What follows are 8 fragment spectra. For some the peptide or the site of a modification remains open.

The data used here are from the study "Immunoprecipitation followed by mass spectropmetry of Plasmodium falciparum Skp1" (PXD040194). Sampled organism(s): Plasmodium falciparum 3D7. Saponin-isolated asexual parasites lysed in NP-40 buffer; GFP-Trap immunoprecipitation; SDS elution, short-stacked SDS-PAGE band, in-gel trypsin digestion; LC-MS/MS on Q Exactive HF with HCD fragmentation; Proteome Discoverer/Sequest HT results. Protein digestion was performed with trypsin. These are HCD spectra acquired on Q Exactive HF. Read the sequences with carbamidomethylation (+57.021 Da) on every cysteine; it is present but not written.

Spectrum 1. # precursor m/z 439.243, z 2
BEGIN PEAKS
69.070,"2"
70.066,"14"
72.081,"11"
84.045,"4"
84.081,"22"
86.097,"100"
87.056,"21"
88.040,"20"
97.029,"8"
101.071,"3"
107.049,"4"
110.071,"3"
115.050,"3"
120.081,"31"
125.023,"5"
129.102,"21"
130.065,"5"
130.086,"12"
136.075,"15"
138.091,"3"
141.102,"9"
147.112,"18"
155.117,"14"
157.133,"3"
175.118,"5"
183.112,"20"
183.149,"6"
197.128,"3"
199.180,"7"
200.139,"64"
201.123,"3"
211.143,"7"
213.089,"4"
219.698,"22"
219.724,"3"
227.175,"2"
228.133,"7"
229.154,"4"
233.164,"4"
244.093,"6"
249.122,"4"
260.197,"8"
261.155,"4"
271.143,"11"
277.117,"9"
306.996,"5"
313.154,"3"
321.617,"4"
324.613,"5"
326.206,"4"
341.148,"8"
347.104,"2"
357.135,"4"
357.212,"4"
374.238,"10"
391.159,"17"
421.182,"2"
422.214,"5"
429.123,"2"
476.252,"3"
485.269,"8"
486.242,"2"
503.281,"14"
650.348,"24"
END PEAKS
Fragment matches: 147.112 -> y1 +K | 260.197 -> y2 +L | 374.238 -> y3 +N | 503.281 -> y4 +E | 650.348 -> y5 +F | 228.133 -> b2 +NL | 129.102 -> y1-H2O | 130.086 -> y1-NH3 | 357.212 -> y3-NH3 | 485.269 -> y4-H2O | 87.056 -> a1 | 200.139 -> a2 | 244.093 -> int(EN) | 249.122 -> int(FE-CO) | 277.117 -> int(FE) | 391.159 -> int(FEN) | 84.045 -> Imm-E-H2O | 84.081 -> Imm-K-NH3 | 86.097 -> Imm-L/I | 120.081 -> Imm-F
ID: NLFENLK
Posterior probability: 50%
Not ruled out: NIFENIK (50%)
I/L variants: identical fragment masses.
Measured neutral mass: 876.471 Da

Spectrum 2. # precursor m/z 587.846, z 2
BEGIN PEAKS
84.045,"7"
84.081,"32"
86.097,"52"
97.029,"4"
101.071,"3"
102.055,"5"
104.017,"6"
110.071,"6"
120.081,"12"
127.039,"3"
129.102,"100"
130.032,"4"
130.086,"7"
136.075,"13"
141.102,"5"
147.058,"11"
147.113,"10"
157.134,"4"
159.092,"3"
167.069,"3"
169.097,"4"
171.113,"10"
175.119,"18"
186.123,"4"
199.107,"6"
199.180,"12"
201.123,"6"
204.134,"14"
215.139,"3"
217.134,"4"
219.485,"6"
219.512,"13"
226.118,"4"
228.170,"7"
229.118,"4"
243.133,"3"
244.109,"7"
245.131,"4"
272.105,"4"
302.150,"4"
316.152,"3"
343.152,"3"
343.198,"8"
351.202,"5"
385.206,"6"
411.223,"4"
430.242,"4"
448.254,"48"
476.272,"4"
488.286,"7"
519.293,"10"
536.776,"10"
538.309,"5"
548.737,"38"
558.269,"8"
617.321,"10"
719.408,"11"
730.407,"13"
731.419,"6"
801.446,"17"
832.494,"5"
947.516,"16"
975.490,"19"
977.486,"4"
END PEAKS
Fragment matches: 147.113 -> y1 +K | 204.134 -> y2 +G | 351.202 -> y3 +F | 448.254 -> y4 +P | 519.293 -> y5 +A | 719.408 -> y7 +SL | 832.494 -> y8 +I | 947.516 -> y9 +D | 538.309 -> y10++ +K | 228.170 -> b2 +VK | 343.198 -> b3 +D | 129.102 -> y1-H2O | 130.086 -> y1-NH3 | 186.123 -> y2-H2O | 430.242 -> y4-H2O | 302.150 -> int(PFG) | 316.152 -> int(DIS) | 84.081 -> Imm-K-NH3 | 86.097 -> Imm-L/I | 120.081 -> Imm-F
ID: VKDISLAPFGK
Posterior probability: 99%
Chemical formula: C55H91N13O15
Theoretical neutral mass: 1173.6758 Da
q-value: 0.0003
Organism: Plasmodium falciparum
Measured neutral mass: 1173.677 Da

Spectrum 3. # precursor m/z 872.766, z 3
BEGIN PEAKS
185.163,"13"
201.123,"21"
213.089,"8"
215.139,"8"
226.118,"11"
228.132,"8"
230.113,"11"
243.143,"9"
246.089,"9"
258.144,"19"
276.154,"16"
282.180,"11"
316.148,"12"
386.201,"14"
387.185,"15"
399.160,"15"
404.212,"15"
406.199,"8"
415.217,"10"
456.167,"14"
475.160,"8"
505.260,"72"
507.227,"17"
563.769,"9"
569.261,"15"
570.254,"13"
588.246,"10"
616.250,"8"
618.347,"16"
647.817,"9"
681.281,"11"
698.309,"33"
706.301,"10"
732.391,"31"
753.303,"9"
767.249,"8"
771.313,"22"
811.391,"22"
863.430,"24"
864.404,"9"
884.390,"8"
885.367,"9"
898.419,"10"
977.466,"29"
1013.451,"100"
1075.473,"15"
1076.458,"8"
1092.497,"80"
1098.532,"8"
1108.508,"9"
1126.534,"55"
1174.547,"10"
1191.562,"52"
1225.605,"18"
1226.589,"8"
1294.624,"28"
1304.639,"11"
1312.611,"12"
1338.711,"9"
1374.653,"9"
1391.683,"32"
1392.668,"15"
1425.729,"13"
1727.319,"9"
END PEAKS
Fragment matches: 276.154 -> y2 +EK | 404.212 -> y3 +Q | 505.260 -> y4 +T | 618.347 -> y5 +I | 732.391 -> y6 +N | 863.430 -> y7 +M | 977.466 -> y8 +N | 1092.497 -> y9 +D | 1191.562 -> y10 +V | 1304.639 -> y11 +L | 1391.683 -> y12 +S | 243.143 -> b2 +KN | 570.254 -> b5 +PDD | 698.309 -> b6 +Q | 811.391 -> b7 +I | 406.199 -> b7++ | 898.419 -> b8 +S | 1013.451 -> b9 +D | 507.227 -> b9++ | 1126.534 -> b10 +L | 563.769 -> b10++ | 1225.605 -> b11 +V | 1425.729 -> b13 +SL | 258.144 -> y2-H2O | 386.201 -> y3-H2O | 387.185 -> y3-NH3 | 1075.473 -> y9-NH3 | 1174.547 -> y10-NH3 | 1374.653 -> y12-NH3 | 226.118 -> b2-NH3 | 681.281 -> b6-NH3 | 1108.508 -> b10-H2O | 1294.624 -> b12-H2O | 647.817 -> b12-H2O++ | 1098.532 -> b20-NH3++ | 1226.589 -> b22-H2O++ | 201.123 -> int(IS) | 215.139 -> int(IT) | 228.132 -> int(NI) | 230.113 -> int(TQ) | 246.089 -> int(NM) | 316.148 -> int(ISD) | 415.217 -> int(SDLV) | 475.160 -> int(DNMN)
ID: KNPDDQISDLVSLVDNMNITQEK
Posterior probability: 99%
Chemical formula: C109H182N30O42S
Theoretical neutral mass: 2615.2749 Da
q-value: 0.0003
Organism: Plasmodium falciparum
Measured neutral mass: 2615.276 Da

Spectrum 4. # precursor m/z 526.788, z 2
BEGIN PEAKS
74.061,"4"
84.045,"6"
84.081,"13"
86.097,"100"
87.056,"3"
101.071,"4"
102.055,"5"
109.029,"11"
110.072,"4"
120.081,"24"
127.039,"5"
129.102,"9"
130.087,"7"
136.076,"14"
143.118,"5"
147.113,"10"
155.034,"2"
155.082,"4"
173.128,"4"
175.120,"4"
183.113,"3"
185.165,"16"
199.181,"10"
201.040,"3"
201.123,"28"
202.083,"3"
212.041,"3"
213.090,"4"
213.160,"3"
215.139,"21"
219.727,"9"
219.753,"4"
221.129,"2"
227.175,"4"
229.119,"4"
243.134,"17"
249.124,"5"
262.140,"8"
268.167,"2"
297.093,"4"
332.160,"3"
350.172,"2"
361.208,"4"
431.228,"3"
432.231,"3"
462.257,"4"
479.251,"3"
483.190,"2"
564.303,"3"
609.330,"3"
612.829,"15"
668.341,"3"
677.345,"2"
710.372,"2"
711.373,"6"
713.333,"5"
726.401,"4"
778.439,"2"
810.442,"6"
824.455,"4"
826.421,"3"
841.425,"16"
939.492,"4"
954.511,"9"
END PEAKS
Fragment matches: 147.113 -> y1 +K | 262.140 -> y2 +D | 361.208 -> y3 +V | 462.257 -> y4 +T | 609.330 -> y5 +F | 710.372 -> y6 +T | 243.134 -> b2 +IE | 129.102 -> y1-H2O | 130.087 -> y1-NH3 | 215.139 -> a2 | 332.160 -> int(TFT-H2O) | 350.172 -> int(TFT) | 74.061 -> Imm-T | 84.045 -> Imm-E-H2O | 84.081 -> Imm-K-NH3 | 86.097 -> Imm-L/I | 102.055 -> Imm-E | 120.081 -> Imm-F | 711.373 -> y6 iso1
ID: IEVTFTVDK with an M+1 precursor
Posterior probability: 90%
Chemical formula: C48H78N10O16
Theoretical neutral mass: 1050.5597 Da
Measured neutral mass: 1051.561 Da (M+1 peak)

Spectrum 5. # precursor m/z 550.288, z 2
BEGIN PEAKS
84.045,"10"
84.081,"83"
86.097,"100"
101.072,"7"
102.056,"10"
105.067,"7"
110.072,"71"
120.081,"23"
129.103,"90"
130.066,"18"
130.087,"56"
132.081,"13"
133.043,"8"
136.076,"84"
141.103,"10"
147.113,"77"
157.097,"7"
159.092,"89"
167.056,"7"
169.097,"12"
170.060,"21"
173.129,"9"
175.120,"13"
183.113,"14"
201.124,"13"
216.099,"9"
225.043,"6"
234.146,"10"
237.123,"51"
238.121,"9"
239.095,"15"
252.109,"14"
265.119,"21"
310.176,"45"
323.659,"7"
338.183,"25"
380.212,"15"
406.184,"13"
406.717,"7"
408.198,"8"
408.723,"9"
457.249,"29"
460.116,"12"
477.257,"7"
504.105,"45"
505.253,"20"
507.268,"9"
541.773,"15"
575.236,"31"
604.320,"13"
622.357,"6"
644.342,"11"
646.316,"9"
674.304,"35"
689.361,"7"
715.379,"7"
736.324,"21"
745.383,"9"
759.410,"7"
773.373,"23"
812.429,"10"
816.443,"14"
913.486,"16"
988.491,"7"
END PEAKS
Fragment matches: 147.113 -> y1 +K | 310.176 -> y2 +Y | 622.357 -> y5 +NVV | 759.410 -> y6 +H | 380.212 -> y6++ | 816.443 -> y7 +G | 408.723 -> y7++ | 913.486 -> y8 +P | 457.249 -> y8++ | 129.103 -> y1-H2O | 130.087 -> y1-NH3 | 575.236 -> b5-NH3 | 674.304 -> b6-NH3 | 773.373 -> b7-NH3 | 541.773 -> precursor-NH3++ | 252.109 -> int(HN) | 406.184 -> int(PGHN) | 408.198 -> int(GHNV) | 505.253 -> int(PGHNV) | 604.320 -> int(PGHNVV) | 84.081 -> Imm-K-NH3 | 110.072 -> Imm-H | 136.076 -> Imm-Y | 159.092 -> Imm-W
ID: WPGHNVVYK
Posterior probability: 90%
Not ruled out: HNIDLCISK (5%)
More than one sequence is compatible with the scan.
Chemical formula: C53H74N14O12
Theoretical neutral mass: 1098.5611 Da
Measured neutral mass: 1098.561 Da

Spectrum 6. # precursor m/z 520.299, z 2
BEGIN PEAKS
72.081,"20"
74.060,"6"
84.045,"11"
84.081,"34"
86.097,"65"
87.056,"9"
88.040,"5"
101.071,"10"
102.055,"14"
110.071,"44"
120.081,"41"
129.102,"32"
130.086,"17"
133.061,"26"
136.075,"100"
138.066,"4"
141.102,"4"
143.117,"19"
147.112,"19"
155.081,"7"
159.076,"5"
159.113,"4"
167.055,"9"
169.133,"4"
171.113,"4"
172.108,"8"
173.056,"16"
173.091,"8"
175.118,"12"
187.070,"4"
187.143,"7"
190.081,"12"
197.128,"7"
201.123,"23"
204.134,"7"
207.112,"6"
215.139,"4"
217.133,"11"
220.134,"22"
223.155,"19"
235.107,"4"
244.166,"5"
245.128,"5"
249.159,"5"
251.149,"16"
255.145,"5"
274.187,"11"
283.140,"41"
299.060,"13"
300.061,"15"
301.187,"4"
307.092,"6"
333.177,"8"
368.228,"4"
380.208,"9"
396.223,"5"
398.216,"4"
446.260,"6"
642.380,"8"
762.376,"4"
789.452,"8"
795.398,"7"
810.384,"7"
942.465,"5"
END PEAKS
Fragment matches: 147.112 -> y1 +K | 333.177 -> y3 +GE | 446.260 -> y4 +I | 642.380 -> y6 +PV | 789.452 -> y7 +F | 251.149 -> b2 +HL | 398.216 -> b3 +F | 129.102 -> y1-H2O | 130.086 -> y1-NH3 | 380.208 -> b3-H2O | 223.155 -> a2 | 72.081 -> Imm-V | 84.045 -> Imm-E-H2O | 84.081 -> Imm-K-NH3 | 86.097 -> Imm-L/I | 102.055 -> Imm-E | 110.071 -> Imm-H | 120.081 -> Imm-F
ID: HLFPVIGEK
Posterior probability: 99%
Chemical formula: C50H78N12O12
Theoretical neutral mass: 1038.5862 Da
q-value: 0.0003
Organism: Plasmodium falciparum
Measured neutral mass: 1038.583 Da

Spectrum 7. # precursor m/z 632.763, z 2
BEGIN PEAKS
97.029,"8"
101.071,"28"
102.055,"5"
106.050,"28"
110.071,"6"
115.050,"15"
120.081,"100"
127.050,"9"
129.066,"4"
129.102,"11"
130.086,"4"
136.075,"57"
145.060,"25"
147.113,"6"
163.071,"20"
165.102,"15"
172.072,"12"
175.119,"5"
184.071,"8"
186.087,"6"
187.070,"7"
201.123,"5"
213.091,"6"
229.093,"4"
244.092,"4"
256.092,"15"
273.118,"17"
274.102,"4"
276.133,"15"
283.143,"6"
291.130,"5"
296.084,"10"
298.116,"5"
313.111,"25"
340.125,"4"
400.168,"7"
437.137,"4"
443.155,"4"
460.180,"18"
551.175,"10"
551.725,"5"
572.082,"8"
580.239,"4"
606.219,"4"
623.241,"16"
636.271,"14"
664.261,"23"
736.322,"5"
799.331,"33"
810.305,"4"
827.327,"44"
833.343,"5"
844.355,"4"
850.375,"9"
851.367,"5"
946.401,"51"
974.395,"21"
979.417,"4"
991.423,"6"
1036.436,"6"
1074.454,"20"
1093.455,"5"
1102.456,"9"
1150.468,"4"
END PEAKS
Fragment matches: 147.113 -> y1 +K | 851.367 -> y8 | 979.417 -> y9 +Q | 1036.436 -> y10 +G | 1093.455 -> y11 +G | 172.072 -> b2 +GN | 229.093 -> b3 +G | 129.102 -> y1-H2O | 130.086 -> y1-NH3 | 833.343 -> y8-H2O | 101.071 -> Imm-Q
ID: GNGGQGCTSSDPK
Posterior probability: 75%
Not ruled out: other (25%)
Measured neutral mass: 1263.511 Da

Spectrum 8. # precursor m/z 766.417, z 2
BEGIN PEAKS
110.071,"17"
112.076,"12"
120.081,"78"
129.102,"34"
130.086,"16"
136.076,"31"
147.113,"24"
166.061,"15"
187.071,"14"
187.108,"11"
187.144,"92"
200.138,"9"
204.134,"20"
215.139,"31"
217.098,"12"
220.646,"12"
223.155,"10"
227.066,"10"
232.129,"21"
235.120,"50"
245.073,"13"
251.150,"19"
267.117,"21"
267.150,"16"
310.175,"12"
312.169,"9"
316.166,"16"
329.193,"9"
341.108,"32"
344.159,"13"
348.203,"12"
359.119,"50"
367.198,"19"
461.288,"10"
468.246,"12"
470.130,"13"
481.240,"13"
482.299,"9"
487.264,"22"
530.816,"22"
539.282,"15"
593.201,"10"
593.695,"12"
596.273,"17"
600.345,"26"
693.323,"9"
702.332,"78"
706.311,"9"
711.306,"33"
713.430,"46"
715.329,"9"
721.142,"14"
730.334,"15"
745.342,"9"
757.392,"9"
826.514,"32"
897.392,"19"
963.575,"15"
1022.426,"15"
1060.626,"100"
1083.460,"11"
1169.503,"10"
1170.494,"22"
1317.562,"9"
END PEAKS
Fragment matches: 329.193 -> y3 +PGR | 487.264 -> y5 +GT | 600.345 -> y6 +I | 713.430 -> y7 +I | 826.514 -> y8 +I | 963.575 -> y9 +H | 1060.626 -> y10 +P | 530.816 -> y10++ | 245.073 -> b2 +ED | 359.119 -> b3 +N | 706.311 -> b6 +IPH | 312.169 -> y3-NH3 | 227.066 -> b2-H2O | 341.108 -> b3-H2O | 348.203 -> int(IPH) | 461.288 -> int(IPHI) | 110.071 -> Imm-H
ID: EDNIPHIIIGTPGR
Posterior probability: 99%
Chemical formula: C67H110N20O21
Theoretical neutral mass: 1530.8154 Da
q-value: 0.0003
Organism: Plasmodium falciparum
Measured neutral mass: 1530.819 Da